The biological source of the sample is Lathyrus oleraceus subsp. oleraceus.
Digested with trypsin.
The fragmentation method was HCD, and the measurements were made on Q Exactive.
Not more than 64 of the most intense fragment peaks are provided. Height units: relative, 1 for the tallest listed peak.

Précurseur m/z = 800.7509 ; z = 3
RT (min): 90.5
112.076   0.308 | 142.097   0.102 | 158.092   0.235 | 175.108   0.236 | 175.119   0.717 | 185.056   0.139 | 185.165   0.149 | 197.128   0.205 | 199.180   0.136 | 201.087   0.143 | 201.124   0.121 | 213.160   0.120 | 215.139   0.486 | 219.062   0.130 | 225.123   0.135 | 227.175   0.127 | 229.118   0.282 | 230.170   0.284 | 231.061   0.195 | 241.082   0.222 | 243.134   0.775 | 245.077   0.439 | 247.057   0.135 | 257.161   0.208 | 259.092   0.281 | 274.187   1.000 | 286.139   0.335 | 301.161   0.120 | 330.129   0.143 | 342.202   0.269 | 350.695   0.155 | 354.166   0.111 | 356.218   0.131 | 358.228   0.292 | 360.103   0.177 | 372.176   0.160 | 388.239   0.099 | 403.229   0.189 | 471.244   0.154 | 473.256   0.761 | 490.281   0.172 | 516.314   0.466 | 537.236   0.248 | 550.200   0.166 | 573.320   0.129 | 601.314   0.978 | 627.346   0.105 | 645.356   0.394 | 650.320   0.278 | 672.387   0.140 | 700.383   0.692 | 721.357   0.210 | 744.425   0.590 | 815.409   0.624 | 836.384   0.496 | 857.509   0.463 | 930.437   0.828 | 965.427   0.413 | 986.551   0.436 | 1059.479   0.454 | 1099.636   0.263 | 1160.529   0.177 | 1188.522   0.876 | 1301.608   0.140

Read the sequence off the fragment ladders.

For precursor m/z 800.7509 and charge 3+: neutral mass 2399.231 Da.

Series: y; read from: C-terminus; start: water plus a proton (19.018):
y1 175.119: +156.101 = R
y2 274.187: +99.068 = V
y3 403.229: +129.042 = E
y4 516.314: +113.085 = L/I
y5 645.356: +129.042 = E
y6 744.425: +99.069 = V
y7 857.509: +113.084 = L/I
y8 986.551: +129.042 = E
y9 1099.636: +113.085 = L/I
End of the y ladder to MH+: 1300.60 = a gap (residues unknown)

The b ions, taken from the N-terminus, build up from a proton (1.007):
b1 358.228: +357.221 = Q with the terminal +229.16
b2 473.256: +115.028 = D
b3 601.314: +128.058 = Q
b4 700.383: +99.069 = V
b5 815.409: +115.026 = D
b6 930.437: +115.028 = D
b7 1059.479: +129.042 = E
b8 1188.522: +129.043 = E
b9 1301.608: +113.086 = L/I

The spectrum matches (tmt)-QDQVDDEELLELVELEVR, whose calculated mass is 2399.227 Da. The mass differences alone cannot distinguish L from I.

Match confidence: firm
Ions assigned: 158.092: y1-NH3, 175.119: y1, 185.165: int LV-CO, 199.180: int LL-CO, 201.124: int VE-CO, 213.160: int LV, 215.139: int EL-CO, 225.123: int EL-H2O, 227.175: int LL, 229.118: int VE, 230.170: cleaved tag, 231.061: int DD, 241.082: int EE-H2O, 243.134: int EL, 245.077: int DE, 257.161: y2-NH3, 259.092: int EE, 274.187: y2, 330.129: int VDD, 342.202: int ELV, 354.166: int EEL-H2O, 356.218: int ELL, 358.228: b1, 360.103: int DDE, 372.176: int EEL, 403.229: y3, 471.244: int ELVE, 473.256: b2, 516.314: y4, 573.320: a3, 601.314: b3, 627.346: y5-H2O, 645.356: y5, 672.387: a4, 700.383: b4, 744.425: y6, 815.409: b5, 857.509: y7, 930.437: b6, 986.551: y8, 1059.479: b7, 1099.636: y9, 1160.529: a8, 1188.522: b8, 1301.608: b9